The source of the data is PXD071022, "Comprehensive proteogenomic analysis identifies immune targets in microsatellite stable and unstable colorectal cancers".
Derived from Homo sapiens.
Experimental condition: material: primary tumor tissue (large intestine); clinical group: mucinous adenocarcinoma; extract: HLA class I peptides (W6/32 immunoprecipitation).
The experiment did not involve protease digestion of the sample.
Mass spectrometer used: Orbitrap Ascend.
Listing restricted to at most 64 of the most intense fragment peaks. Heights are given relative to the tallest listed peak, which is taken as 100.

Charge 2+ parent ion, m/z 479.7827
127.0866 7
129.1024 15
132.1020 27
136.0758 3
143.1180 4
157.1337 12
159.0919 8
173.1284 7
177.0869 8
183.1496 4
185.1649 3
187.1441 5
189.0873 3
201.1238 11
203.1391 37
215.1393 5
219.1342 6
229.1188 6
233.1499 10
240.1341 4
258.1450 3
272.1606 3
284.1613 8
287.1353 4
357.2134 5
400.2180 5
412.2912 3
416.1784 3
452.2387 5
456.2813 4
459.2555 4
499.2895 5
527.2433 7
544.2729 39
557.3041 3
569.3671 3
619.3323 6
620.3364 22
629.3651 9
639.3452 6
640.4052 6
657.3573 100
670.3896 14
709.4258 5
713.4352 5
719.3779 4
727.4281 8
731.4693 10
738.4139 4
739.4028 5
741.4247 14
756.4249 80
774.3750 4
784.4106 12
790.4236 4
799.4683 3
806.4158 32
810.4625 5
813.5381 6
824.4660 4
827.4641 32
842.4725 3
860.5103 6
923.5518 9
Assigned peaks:
mz,ion
132.10,y1 +I
203.14,y2 +A
258.15,b2 +KE
544.27,b5 +TGQ
657.36,b6 +I
756.42,b7 +V
827.46,b8 +A
240.13,b2-H2O
527.24,b5-NH3
639.35,b6-H2O
738.41,b7-H2O
739.40,b7-NH3
629.37,a6
799.47,a8
287.14,int TGQ
400.22,int TGQI
416.18,int ETGQ
Candidate: KETGQIVAI
ID confidence: 0.99
PTMs: none | Elemental formula: C42H75N11O14 | Monoisotopic mass: 957.5495 Da | Intensity explained: 52% | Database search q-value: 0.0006 | Protein: Serine/threonine-protein kinase 4 (STK4, Q13043) | Neutral mass: 957.551 Da | Residues the ladder does not order: K1-E2, T3-Q5
Likely also present: VEKVLASTI [z=2] - b2 229.12, y2 233.15, b3 357.21, b4 456.28, b5 569.37, b6 640.41, y7 731.47, y8 860.51